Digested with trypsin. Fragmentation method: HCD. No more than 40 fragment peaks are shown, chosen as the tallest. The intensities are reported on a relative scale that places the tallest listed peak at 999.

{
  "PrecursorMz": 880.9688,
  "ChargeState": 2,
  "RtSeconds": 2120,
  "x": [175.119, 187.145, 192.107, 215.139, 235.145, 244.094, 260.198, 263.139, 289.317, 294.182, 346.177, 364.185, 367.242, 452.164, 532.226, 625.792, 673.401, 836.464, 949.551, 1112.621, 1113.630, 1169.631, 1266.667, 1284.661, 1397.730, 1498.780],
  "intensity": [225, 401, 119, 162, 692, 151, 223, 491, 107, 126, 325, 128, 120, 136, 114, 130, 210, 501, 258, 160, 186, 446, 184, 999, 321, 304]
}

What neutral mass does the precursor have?
Neutral mass: 1759.923 Da; formula: (m/z − 1.00728) × 2.

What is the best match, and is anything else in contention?
YVTLN(+0.98)GYIYTGLVQR
Estimated confidence: 99%
Other contenders: n/a

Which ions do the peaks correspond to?
  175.119 y1
  187.145 int TL-28
  215.139 int TL
  235.145 a2
  263.139 b2
  346.177 b3-18
  364.185 b3
  673.401 y6
  836.464 y7
  949.551 y8
  1112.621 y9
  1113.630 y9 13C
  1169.631 y10
  1284.661 y11
  1397.730 y12
  1498.780 y13

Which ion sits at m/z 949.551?
That peak, m/z 949.551, is y8: the last 8 residues (IYTGLVQR), charge 1+.

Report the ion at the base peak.
Assignment for m/z 1284.661: y11, i.e. the last 11 residues (NGYIYTGLVQR), charge 1+.